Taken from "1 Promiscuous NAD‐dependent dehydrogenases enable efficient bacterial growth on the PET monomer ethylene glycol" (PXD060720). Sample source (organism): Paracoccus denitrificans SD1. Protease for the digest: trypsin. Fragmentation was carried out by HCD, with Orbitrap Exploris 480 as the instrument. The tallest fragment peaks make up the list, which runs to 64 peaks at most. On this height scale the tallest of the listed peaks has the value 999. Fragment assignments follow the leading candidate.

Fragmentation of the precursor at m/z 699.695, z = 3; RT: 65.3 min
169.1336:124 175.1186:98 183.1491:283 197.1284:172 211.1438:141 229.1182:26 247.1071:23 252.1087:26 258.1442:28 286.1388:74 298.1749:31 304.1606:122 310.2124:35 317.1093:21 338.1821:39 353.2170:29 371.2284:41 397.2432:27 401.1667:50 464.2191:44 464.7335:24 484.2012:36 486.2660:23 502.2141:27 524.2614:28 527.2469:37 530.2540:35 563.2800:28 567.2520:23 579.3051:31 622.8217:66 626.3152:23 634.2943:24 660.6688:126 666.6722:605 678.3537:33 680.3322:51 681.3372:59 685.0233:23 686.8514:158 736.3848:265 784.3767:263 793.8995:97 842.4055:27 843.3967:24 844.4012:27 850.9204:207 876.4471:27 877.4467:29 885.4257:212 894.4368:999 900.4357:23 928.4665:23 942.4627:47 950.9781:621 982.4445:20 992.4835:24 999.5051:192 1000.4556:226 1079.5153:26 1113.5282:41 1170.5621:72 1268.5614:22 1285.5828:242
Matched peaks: 894.4368 [y15++]; 950.9781 [y16++]; 666.6722 [y17+++]; 183.1491 [internal-PL-CO]; 736.3848 [y12++]; 885.4257 [y15-H2O++]; 850.9204 [y14++]; 999.5051 [y17++]; 197.1284 [b2]; 686.8514 [y11++]; 211.1438 [internal-PL]; 169.1336 [a2]; 304.1606 [y2]; 175.1186 [y1]; 793.8995 [y13++]; 622.8217 [y10++]; 942.4627 [y16-NH3++]; 527.2469 [internal-PLSND]; 310.2124 [b3]; 530.2540 [y4]; 579.3051 [y9++]; 298.1749 [internal-PLS]; 842.4055 [y14-NH3++]; 397.2432 [b4]; 486.2660 [y8++]; 626.3152 [b6]; 317.1093 [internal-SND]
Top hit: VPLSNDVQSWATLRPEER 99%
Modified residues: none | Backbone bonds with an ion: 13 of 17 | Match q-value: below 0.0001 | Protein match: Ribonucleoside-diphosphate reductase subunit beta (Pden_4378, A1BA98) | Species: Paracoccus denitrificans | Observed mass: 2096.063 Da | Residues the ladder does not order: A11-R14, P15-E16
Probably mixed in: NHVSEIYTASDAEIVDAMK (3+), giving 252.1087 [b2]; 464.2191 [y4]; 567.2520 [b5]; 680.3322 [b6]; 843.3967 [b7]; 876.4471 [y8]